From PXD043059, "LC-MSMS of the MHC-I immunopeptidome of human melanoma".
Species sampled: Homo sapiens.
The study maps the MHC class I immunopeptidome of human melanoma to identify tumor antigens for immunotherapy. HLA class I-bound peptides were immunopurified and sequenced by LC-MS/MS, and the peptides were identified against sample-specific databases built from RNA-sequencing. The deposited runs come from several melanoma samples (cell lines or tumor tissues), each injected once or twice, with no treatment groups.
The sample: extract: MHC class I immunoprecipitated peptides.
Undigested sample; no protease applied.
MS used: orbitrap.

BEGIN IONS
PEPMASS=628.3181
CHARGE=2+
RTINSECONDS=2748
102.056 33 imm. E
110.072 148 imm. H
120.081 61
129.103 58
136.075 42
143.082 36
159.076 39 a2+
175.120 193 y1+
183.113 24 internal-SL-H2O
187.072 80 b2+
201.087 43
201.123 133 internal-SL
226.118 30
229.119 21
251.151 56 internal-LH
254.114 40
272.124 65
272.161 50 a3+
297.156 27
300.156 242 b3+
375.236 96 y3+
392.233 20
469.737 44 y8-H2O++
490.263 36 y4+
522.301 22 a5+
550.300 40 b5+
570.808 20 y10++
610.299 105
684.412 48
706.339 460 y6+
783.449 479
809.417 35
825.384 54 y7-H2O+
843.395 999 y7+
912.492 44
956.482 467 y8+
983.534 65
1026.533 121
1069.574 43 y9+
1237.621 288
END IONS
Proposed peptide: DAILHSEDSLR
Estimated probability: 0.99
Modifications: none
Molecular formula: C52H86N16O20
Theoretical neutral mass: 1254.6204 Da
Error: +1.0 ppm
Explained intensity: 67%
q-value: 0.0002
From protein: BLOC-1-related complex subunit 7 (BORCS7, Q96B45)
Protein positions: 61-71
Neutral mass: 1254.622 Da
Stretches of unproven order: S6-E7, S9-L10